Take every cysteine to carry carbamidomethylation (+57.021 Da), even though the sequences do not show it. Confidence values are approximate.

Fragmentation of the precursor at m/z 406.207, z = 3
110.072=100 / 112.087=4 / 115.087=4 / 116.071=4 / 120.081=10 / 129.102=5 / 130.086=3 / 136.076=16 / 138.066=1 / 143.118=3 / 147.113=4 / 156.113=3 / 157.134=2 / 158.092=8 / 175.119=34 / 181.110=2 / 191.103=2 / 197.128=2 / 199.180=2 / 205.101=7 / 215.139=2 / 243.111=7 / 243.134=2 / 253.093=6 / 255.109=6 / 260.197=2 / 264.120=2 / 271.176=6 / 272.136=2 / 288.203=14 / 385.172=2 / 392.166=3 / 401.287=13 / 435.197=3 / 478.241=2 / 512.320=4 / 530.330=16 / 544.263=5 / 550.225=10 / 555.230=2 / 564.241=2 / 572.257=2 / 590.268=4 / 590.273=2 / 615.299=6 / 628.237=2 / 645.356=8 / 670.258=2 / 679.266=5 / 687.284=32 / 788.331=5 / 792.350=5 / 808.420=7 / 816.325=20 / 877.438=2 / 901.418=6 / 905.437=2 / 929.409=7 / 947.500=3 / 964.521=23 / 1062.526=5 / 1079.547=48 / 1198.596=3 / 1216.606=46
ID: HDRYDELLR
Confidence: secure
Mods: none
Chemical formula: C52H81N17O17
Share of listed intensity explained: 83%
Precursor neutral mass: 1215.599 Da
Residues whose order the peaks leave open: none
Peak identities:
175.12 → y_1
288.20 → y_2
401.29 → y_3
530.33 → y_4
645.36 → y_5
808.42 → y_6
964.52 → y_7
1079.55 → y_8
253.09 → b_2
205.10 → b_3(2+)
572.26 → b_4
687.28 → b_5
816.33 → b_6
929.41 → b_7
158.09 → y_1-NH3
271.18 → y_2-NH3
512.32 → y_4-H2O
947.50 → y_7-NH3
1062.53 → y_8-NH3
392.17 → b_3-NH3
555.23 → b_4-NH3
670.26 → b_5-NH3
544.26 → a_4
788.33 → a_6
901.42 → a_7
1216.61 → prec
215.14 → internal-EL-CO
243.13 → internal-EL
272.14 → internal-DR
435.20 → internal-DRY
550.23 → internal-DRYD
564.24 → internal-RYDE
110.07 → imm(H)
112.09 → imm(R-NH3)
136.08 → imm(Y)

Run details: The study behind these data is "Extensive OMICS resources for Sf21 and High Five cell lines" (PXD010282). Species listed for the study: Spodoptera frugiperda and Trichoplusia ni. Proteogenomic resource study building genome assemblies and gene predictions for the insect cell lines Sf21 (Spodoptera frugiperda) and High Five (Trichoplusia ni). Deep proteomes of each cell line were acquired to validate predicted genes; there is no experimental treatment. Sample details: strain: Sf21; material: cells; extract: tryptic peptides, high pH reversed-phase prefractionated; method: MaxQuant Andromeda peak list, HCD FTMS. Enzymatic digestion was performed using trypsin. Fragments with a clear isotope pattern were recalculated as singly charged ions.